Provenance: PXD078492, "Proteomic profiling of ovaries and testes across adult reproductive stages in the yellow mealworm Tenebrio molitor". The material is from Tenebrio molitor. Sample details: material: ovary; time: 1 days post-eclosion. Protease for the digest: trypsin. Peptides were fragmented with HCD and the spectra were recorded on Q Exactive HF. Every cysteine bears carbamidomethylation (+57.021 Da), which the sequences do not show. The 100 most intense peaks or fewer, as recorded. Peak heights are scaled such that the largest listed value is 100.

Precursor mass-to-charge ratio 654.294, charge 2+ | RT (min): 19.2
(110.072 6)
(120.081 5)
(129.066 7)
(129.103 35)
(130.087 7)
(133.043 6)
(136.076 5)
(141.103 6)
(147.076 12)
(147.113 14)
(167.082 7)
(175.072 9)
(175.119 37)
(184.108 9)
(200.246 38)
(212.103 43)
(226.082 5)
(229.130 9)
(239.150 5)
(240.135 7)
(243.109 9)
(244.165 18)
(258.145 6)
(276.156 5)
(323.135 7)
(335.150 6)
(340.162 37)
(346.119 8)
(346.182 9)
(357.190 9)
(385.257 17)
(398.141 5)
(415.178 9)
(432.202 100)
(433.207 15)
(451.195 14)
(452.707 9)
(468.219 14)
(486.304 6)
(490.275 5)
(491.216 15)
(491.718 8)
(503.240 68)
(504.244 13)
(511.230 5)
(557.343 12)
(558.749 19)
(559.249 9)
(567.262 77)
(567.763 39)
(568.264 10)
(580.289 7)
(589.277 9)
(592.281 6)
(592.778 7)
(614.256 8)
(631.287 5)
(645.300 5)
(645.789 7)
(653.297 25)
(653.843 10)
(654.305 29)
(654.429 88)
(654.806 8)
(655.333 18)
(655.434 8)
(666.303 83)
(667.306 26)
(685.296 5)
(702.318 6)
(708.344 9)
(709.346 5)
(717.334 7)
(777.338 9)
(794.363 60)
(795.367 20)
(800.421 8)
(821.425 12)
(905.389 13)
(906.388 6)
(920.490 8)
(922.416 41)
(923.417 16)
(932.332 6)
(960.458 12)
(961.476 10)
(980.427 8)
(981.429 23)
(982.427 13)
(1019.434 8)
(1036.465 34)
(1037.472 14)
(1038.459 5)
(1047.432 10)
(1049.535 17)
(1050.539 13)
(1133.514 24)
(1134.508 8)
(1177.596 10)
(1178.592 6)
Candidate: SSPNQQYAPCR [0.99]
Mods: only the fixed ones
Molecular formula: C53H82N18O19S
Calculated monoisotopic mass: 1306.5724 Da
Backbone bonds with an ion: 9 of 10
Protein: Uncharacterized protein (GEV33_011426, A0A8J6L8X9)
Protein's organism: Tenebrio molitor
Neutral mass: 1306.573 Da
Order not shown by the fragments: none
Interpreted peaks:
133.043,imm. C(cam)
136.076,imm. Y
147.076,a2
175.072,b2
175.119,y1
184.108,PN-CO internal
212.103,PN internal
243.109,NQ internal
335.150,y2
340.162,PNQ internal
415.178,y3-NH3
432.202,y3
433.207,y3 iso1
468.219,PNQQ internal
503.240,y4
504.244,y4 iso1
558.749,y9-NH3^2
559.249,y9-NH3^2 iso1
567.262,y9^2
567.763,y9^2 iso1
568.264,y9^2 iso2
631.287,PNQQY internal
666.303,y5
667.306,y5 iso1
702.318,PNQQYA internal
777.338,y6-NH3
794.363,y6
795.367,y6 iso1
905.389,y7-NH3
906.388,y7-NH3 iso1
922.416,y7
923.417,y7 iso1
1019.434,y8-NH3
1036.465,y8
1037.472,y8 iso1
1133.514,y9
1134.508,y9 iso1